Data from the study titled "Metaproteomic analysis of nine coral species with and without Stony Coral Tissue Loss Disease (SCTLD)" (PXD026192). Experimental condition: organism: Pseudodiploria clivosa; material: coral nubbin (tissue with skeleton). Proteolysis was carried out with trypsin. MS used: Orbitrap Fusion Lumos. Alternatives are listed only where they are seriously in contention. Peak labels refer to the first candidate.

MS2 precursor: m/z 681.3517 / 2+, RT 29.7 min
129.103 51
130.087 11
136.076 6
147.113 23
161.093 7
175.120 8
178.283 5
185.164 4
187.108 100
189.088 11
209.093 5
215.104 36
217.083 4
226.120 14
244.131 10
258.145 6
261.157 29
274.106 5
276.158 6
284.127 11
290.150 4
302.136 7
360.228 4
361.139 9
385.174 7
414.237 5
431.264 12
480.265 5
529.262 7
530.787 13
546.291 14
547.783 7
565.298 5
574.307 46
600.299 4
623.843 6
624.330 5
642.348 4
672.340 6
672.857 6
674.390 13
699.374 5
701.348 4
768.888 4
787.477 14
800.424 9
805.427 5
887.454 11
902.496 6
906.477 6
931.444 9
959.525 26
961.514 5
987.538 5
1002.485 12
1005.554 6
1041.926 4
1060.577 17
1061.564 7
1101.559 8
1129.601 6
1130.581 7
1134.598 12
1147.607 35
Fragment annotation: 147.11 is y1 +K | 261.16 is y2 +N | 360.23 is y3 +V | 431.26 is y4 +A | 546.29 is y5 +D | 674.39 is y6 +K | 787.48 is y7 +L | 902.50 is y8 +D | 959.53 is y9 +G | 480.27 is y9^2 | 1060.58 is y10 +T | 530.79 is y10^2 | 1147.61 is y11 +S | 574.31 is y11^2 | 623.84 is y12^2 +V | 215.10 is b2 +DV | 302.14 is b3 +S | 931.44 is b9 | 1002.49 is b10 +A | 1101.56 is b11 +V | 129.10 is y1-18 | 130.09 is y1-17 | 244.13 is y2-17 | 414.24 is y4-17 | 529.26 is y5-17 | 1129.60 is y11-18 | 1130.58 is y11-17 | 565.30 is y11-18^2 | 284.13 is b3-18 | 385.17 is b4-18 | 187.11 is a2 | 672.34 is precursor-18^2 | 161.09 is int(ST-28) | 189.09 is int(ST) | 274.11 is int(TGD) | 361.14 is int(STGD)
Ranking: {"DVSTGDLKDAVNK": "almost certain, 99%"}
Mods: none
Molecular formula: C56H96N16O23
Calculated mass: 1360.6834 Da
Precursor error: +4.0 ppm
Bonds covered: 12 of 12
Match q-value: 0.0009